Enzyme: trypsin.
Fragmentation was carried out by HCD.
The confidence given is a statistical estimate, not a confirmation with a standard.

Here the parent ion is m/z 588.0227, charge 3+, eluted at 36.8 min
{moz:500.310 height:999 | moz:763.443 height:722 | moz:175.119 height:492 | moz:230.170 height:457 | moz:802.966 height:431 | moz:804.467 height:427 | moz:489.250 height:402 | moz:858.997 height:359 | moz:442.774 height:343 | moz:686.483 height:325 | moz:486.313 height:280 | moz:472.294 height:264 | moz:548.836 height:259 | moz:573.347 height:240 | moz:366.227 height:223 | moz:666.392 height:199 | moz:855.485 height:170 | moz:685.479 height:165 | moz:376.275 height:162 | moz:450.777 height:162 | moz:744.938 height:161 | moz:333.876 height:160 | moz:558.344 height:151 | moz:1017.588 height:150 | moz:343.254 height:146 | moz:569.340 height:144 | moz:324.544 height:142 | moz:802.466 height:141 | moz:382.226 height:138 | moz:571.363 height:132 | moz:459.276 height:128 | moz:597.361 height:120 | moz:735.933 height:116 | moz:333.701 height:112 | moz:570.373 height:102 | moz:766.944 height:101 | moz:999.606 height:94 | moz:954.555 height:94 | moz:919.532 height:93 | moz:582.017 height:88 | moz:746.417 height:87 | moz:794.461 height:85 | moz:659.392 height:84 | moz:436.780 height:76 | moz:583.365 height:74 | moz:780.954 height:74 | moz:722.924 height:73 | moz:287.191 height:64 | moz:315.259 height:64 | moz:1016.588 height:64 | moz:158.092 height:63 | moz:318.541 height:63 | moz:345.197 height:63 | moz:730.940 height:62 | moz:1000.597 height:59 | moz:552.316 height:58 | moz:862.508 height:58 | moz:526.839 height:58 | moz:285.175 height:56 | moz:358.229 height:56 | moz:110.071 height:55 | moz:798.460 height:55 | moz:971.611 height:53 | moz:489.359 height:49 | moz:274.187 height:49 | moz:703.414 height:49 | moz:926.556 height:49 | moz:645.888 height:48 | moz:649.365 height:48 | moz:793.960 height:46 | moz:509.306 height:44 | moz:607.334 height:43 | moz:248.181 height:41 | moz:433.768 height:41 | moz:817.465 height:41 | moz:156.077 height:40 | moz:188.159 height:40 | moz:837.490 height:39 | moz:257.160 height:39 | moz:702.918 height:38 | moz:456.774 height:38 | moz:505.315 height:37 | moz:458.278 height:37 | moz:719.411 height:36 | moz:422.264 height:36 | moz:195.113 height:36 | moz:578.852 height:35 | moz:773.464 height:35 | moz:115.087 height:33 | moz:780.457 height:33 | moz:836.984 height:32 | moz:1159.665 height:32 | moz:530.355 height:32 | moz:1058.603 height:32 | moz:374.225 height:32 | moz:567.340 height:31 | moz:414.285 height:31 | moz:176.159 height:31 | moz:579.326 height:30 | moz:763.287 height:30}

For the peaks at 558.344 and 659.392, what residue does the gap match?
Gap 101.048: threonine (T), residue mass 101.048.

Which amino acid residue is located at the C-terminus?
That is arginine (R).

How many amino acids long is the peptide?
Its length is 15 residues.

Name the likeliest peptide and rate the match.
[TMT6plex]-GATVTR[Dimethyl]GVPPPPTVR
Est. probability: 0.90
Also possible: none close

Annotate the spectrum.
500.310 b8^2+ | 763.443 y7 | 175.119 y1 | 230.170 intact tag | 548.836 b9^2+ | 666.392 y6 | 450.777 b7^2+ | 744.938 b13^2+ | 558.344 b4 | 569.340 y5 | 382.226 y7^2+ | 459.276 b3 | 597.361 b10^2+ | 735.933 b13-H2O^2+ | 333.701 y6^2+ | 999.606 b8 | 919.532 y9 | 582.017 parent-H2O^3+ | 746.417 y7-NH3 | 659.392 b5 | 287.191 b1 | 158.092 y1-NH3 | 552.316 y5-NH3 | 862.508 y8 | 285.175 y5^2+ | 358.229 b2 | 274.187 y2 | 703.414 y13^2+ M+1 | 645.888 b11^2+ | 649.365 y6-NH3 | 257.160 y2-NH3 | 702.918 y13^2+ | 422.264 b6^2+ | 195.113 internal PP

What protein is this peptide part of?
KH domain-containing, RNA-binding, signal transduction-associated protein 1 (KHDRBS1, Q07666, Homo sapiens), residues 326 to 340; number of other genes with the same peptide: 1.

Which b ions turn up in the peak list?
b1, b2, b3, b4, b5, b6, b7, b8, b9, b10, b11 and b13.

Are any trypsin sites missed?
Zero.

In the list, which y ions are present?
y1, y2, y5, y6, y7, y8, y9 and y13.